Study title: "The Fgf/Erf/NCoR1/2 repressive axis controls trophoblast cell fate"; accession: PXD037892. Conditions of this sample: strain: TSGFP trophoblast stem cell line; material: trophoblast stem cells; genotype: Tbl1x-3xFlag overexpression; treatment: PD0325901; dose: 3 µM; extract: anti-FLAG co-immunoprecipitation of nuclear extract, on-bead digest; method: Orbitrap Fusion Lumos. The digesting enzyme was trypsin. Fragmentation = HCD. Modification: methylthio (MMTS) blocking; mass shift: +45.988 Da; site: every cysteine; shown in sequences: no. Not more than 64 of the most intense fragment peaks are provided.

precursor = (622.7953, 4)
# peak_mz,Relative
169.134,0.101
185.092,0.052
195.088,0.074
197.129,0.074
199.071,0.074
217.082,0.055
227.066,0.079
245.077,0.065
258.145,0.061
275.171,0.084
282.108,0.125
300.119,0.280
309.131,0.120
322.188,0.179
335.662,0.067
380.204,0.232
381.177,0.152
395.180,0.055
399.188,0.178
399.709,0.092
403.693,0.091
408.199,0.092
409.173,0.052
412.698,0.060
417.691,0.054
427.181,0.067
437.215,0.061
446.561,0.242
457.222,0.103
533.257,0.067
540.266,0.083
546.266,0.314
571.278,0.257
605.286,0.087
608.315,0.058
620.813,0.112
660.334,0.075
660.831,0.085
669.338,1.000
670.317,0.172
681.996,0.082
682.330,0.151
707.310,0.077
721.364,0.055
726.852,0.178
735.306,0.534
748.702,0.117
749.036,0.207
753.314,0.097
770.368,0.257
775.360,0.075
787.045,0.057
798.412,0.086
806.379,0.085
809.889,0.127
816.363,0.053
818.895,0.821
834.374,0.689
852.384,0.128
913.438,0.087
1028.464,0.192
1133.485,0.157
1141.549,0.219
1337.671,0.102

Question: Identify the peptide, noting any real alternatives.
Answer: EDSIGHNVPSDPVLDDKHEEQK [99%]

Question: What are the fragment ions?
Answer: 169.134: internal VP-CO; 185.092: internal PS; 195.088: internal GH; 197.129: internal VP; 217.082: a2+; 227.066: b2-H2O+; 245.077: b2+; 258.145: y2-NH3+; 275.171: y2+; 282.108: internal PSD-H2O; 300.119: internal PSD; 309.131: internal GHN; 335.662: y5++; 399.188: internal VPSD; 399.709: y6++; 408.199: internal GHNV; 417.691: b8-H2O++; 427.181: b4-H2O+; 446.561: y11+++; 457.222: y7++; 533.257: y4+; 540.266: internal PVLDD; 546.266: y14+++; 571.278: y9++; 620.813: y10++; 660.334: y11-H2O++; 660.831: y11-NH3++; 669.338: y11++; 670.317: y5+; 681.996: y18+++; 682.330: y18+++ isotope; 726.852: y12++; 735.306: b7-H2O+; 748.702: y20+++; 749.036: y20+++ isotope; 753.314: b7+; 770.368: y13++; 787.045: y21+++; 798.412: y6+; 809.889: y14-H2O++; 818.895: y14++; 834.374: b8-H2O+; 852.384: b8+; 913.438: y7+; 1028.464: y8+; 1133.485: b11-H2O+; 1141.549: y9+; 1337.671: y11+

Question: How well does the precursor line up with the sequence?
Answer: Referenced to the computed m/z of 622.7951, the error is +0.3 ppm.